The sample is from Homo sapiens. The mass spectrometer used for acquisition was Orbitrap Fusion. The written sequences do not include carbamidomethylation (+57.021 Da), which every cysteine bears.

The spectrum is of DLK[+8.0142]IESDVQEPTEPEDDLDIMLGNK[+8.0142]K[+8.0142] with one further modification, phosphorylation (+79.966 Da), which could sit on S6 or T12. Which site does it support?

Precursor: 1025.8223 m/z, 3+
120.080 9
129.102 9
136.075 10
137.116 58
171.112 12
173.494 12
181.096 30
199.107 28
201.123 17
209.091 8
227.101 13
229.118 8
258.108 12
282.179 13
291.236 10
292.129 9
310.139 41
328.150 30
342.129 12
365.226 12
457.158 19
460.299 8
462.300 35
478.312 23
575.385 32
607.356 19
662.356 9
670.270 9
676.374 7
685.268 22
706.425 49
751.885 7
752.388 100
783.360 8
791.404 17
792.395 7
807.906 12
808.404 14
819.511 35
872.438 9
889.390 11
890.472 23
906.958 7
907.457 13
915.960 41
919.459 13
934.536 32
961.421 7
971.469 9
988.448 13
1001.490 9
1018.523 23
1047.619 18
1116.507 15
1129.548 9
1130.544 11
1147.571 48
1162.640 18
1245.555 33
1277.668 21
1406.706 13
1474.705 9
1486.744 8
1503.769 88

Modification site S6, peptide DLK[+8.0142]IES[+79.9663]DVQEPTEPEDDLDIMLGNK[+8.0142]K[+8.0142]. The site that agrees with y(16)²⁺ at 915.960, b(9) at 1116.507 and b(10) at 1245.555 is S6 and not T12.

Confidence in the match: firm, 99%
Fragment matches: 137.116 -> y(1)-H2O; 171.112 -> int LG; 181.096 -> int PT-H2O; 199.107 -> int PT; 201.123 -> a(2); 209.091 -> int EP-H2O; 227.101 -> int EP; 229.118 -> b(2); 258.108 -> int QE; 291.236 -> y(2); 310.139 -> int EPT-H2O; 328.150 -> int EPT; 342.129 -> int PED; 365.226 -> b(3); 457.158 -> int PEDD; 460.299 -> b(4)-H2O; 462.300 -> y(4); 478.312 -> b(4); 575.385 -> y(5); 607.356 -> b(5); 676.374 -> b(6)-H3PO4; 685.268 -> int PEDDLD; 706.425 -> y(6); 752.388 -> y(13)²⁺; 791.404 -> b(7)-H3PO4; 792.395 -> b(7)-H3PO4 isotope; 807.906 -> y(14)-H2O²⁺; 808.404 -> y(14)-NH3²⁺; 819.511 -> y(7); 890.472 -> b(8)-H3PO4; 906.958 -> y(16)-H2O²⁺; 907.457 -> y(16)-H2O²⁺ isotope; 915.960 -> y(16)²⁺; 934.536 -> y(8); 971.469 -> y(17)-H2O²⁺; 988.448 -> b(8); 1018.523 -> b(9)-H3PO4; 1047.619 -> y(9); 1116.507 -> b(9); 1147.571 -> b(10)-H3PO4; 1162.640 -> y(10); 1245.555 -> b(10); 1277.668 -> y(11); 1406.706 -> y(12); 1474.705 -> b(13)-H3PO4; 1486.744 -> y(13)-NH3; 1503.769 -> y(13)